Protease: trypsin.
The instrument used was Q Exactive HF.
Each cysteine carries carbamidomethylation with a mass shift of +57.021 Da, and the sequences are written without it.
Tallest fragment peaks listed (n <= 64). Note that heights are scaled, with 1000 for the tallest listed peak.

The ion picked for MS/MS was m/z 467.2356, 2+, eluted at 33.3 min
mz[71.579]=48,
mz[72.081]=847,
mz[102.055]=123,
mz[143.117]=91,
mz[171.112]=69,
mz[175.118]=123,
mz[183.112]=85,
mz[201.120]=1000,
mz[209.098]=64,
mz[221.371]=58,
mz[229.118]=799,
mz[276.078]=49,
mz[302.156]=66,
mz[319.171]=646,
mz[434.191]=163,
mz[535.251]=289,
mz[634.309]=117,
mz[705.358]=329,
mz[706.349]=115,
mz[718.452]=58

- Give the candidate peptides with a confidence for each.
  VEAVTDGSR
Certainty: confident

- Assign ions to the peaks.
  72.08 -> immonium V | 102.06 -> immonium E | 143.12 -> int(AV-28) | 171.11 -> int(AV) | 175.12 -> y1 | 201.12 -> a2 | 229.12 -> b2 | 319.17 -> y3 | 434.19 -> y4 | 535.25 -> y5 | 634.31 -> y6 | 705.36 -> y7

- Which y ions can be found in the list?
  y1, y3, y4, y5, y6 and y7.

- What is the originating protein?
  Tryptophan synthase beta chain (trpB, Q04IY9, Streptococcus pneumoniae), residues 160 to 168.

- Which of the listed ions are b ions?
  b2.